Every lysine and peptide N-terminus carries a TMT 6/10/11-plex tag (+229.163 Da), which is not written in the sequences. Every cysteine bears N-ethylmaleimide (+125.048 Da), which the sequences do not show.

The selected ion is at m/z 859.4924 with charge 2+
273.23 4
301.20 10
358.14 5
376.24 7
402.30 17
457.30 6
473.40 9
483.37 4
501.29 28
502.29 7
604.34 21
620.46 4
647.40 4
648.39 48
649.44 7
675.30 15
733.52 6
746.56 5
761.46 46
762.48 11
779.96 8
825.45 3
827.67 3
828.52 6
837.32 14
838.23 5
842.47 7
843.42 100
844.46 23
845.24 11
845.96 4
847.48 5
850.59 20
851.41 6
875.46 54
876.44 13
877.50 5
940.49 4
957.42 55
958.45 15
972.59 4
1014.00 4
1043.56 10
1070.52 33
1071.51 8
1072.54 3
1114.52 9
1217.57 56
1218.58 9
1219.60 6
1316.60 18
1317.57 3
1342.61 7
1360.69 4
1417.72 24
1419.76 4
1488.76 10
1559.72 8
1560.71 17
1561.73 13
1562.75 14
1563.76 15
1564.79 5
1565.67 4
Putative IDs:
1) ATVFLNPAACK [0.99]
Modifications: only the fixed ones
Molecular formula: C73[13C]8H130N16[15N]2O20S
Monoisotopic mass: 1716.9639 Da
Share of listed intensity explained: 79%
From protein: Acylglycerol kinase, mitochondrial (Agk, Q9ESW4)
Protein positions: 63-73
Taxon: Mus musculus
Neutral mass: 1716.970 Da
Peak annotations: 273.23 [a1], 301.20 [b1], 358.14 [y1-H2O], 376.24 [y1], 402.30 [b2], 473.40 [a3], 483.37 [b3-H2O], 501.29 [b3], 502.29 [b3 M+1], 604.34 [y2], 620.46 [a4], 648.39 [b4], 649.44 [b4 M+1], 675.30 [y3], 733.52 [a5], 761.46 [b5], 762.48 [b5 M+1], 825.45 [y5-H2O], 843.42 [y5], 844.46 [y5 M+1], 847.48 [a6], 850.59 [prec-H2O++], 875.46 [b6], 876.44 [b6 M+1], 940.49 [y6-NH3], 957.42 [y6], 958.45 [y6 M+1], 972.59 [b7], 1043.56 [b8], 1070.52 [y7], 1071.51 [y7 M+1], 1114.52 [b9], 1217.57 [y8], 1218.58 [y8 M+1], 1316.60 [y9], 1317.57 [y9 M+1], 1342.61 [b10], 1417.72 [y10]

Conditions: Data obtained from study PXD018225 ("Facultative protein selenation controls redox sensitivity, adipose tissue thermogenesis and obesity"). The analysed material came from Mus musculus. Digestion was done with trypsin. The peptide ions were fragmented by CID; the mass spectrometer was LTQ Orbitrap Velos. Fragment masses are of low resolution, good to about 0.5 m/z.